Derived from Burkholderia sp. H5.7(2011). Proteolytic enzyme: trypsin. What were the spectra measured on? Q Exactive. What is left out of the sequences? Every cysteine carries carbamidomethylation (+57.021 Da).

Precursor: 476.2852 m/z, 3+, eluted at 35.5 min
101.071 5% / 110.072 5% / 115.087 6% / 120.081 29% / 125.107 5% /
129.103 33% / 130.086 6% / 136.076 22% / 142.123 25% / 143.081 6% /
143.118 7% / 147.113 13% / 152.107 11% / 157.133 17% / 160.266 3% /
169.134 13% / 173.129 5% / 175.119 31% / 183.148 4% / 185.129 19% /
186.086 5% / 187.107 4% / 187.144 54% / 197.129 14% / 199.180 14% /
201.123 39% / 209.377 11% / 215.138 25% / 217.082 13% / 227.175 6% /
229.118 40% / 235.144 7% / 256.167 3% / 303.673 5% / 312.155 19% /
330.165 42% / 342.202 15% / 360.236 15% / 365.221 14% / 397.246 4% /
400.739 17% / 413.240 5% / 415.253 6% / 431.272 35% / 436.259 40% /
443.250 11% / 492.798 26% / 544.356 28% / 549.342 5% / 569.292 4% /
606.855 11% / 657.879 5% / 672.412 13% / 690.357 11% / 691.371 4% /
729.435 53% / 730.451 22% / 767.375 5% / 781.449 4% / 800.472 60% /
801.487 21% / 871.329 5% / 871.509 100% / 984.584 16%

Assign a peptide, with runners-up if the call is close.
{"LTDLIAAGQLAGKR": 0.99}

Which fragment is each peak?
175.119 y1 +R
360.236 y3 +GK
431.272 y4 +A
544.356 y5 +L
672.412 y6 +Q
729.435 y7 +G
365.221 y7 2+
800.472 y8 +A
400.739 y8 2+
871.509 y9 +A
436.259 y9 2+
984.584 y10 +I
492.798 y10 2+
549.342 y11 2+ +L
606.855 y12 2+ +D
215.138 b2 +LT
330.165 b3 +D
443.250 b4 +L
197.129 b2-H2O
312.155 b3-H2O
187.144 a2
415.253 a4
115.087 int AA-CO
143.081 int AA
157.133 int IA-CO
185.129 int IA
186.086 int GQ
199.180 int LI-CO
201.123 int DL-CO
217.082 int TD
227.175 int LI
229.118 int DL
256.167 int IAA
342.202 int DLI
413.240 int DLIA
101.071 imm. Q

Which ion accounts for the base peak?
The ion y9 accounts for m/z 871.509: the last 9 residues (AAGQLAGKR), charge 1+.

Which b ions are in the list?
b2, b3 and b4.

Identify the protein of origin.
Phosphoglycerate kinase (pgk, A0ABN5CP09, Burkholderia cepacia), residues 7 to 20; the same sequence is also encoded elsewhere (other genes: 1).